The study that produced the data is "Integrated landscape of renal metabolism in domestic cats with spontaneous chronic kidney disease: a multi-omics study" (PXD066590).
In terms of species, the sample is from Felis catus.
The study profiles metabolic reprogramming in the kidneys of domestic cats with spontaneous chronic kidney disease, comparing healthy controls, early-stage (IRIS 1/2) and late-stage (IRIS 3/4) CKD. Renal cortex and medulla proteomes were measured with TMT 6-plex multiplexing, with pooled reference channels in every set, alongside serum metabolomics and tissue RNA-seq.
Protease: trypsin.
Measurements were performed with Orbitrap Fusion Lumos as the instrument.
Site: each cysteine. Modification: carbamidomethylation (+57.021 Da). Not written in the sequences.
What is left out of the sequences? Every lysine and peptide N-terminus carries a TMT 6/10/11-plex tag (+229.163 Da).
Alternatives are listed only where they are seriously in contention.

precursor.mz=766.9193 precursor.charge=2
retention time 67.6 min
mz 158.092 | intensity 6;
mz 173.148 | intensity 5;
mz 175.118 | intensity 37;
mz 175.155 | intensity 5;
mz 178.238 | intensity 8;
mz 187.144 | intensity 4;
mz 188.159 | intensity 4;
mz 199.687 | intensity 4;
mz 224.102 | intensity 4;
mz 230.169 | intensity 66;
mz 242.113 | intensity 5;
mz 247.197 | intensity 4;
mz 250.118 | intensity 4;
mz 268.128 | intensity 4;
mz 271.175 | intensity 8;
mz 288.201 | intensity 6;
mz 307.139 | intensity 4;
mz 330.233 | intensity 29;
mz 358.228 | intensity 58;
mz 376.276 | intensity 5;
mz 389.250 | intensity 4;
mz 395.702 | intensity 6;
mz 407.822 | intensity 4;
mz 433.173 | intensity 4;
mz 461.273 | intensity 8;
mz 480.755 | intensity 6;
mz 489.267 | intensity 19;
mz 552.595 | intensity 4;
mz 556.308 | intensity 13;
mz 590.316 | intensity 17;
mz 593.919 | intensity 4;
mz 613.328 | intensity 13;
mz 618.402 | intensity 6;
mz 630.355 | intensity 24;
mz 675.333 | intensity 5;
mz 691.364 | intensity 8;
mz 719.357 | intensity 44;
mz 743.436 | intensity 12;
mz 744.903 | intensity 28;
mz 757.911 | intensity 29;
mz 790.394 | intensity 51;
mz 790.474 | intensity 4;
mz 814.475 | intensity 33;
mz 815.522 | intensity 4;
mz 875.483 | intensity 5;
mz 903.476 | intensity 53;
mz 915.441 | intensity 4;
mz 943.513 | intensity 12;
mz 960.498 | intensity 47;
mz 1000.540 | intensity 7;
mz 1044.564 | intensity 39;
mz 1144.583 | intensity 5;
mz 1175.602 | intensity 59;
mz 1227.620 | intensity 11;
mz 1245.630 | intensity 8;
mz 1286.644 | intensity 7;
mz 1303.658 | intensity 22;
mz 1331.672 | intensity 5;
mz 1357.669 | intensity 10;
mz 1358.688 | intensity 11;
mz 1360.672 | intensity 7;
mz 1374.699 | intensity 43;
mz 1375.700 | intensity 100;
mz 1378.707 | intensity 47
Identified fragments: 230.169 [cleaved tag]; 1175.602 [y11]; 358.228 [b1]; 903.476 [b6]; 790.394 [b5]; 960.498 [b7]; 719.357 [b4]; 1044.564 [y10]; 175.118 [y1]; 814.475 [y8]; 330.233 [a1]; 757.911 [precursor-H2O²⁺]; 630.355 [y6]; 489.267 [b2]; 590.316 [b3]; 613.328 [y6-NH3]; 556.308 [y5-NH3]; 743.436 [y7]; 943.513 [y9]; 1227.620 [b10-H2O]; 1245.630 [b10]; 271.175 [y2-NH3]; 461.273 [a2]; 691.364 [a4]; 288.201 [y2]; 158.092 [y1-NH3]; 875.483 [a6]; 242.113 [internal GPS]; 1144.583 [b9]; 433.173 [internal MTEA]; 389.250 [y3]; 224.102 [internal GPS-H2O]
Candidate: QMTEALGPSTIR - high, 99%
Elemental formula: C62[13C]4H114N17[15N]O21S
Calculated monoisotopic mass: 1531.8231 Da
Precursor error: +0.6 ppm
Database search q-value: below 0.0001
Neutral mass: 1531.824 Da
Order not shown by the fragments: P8-S9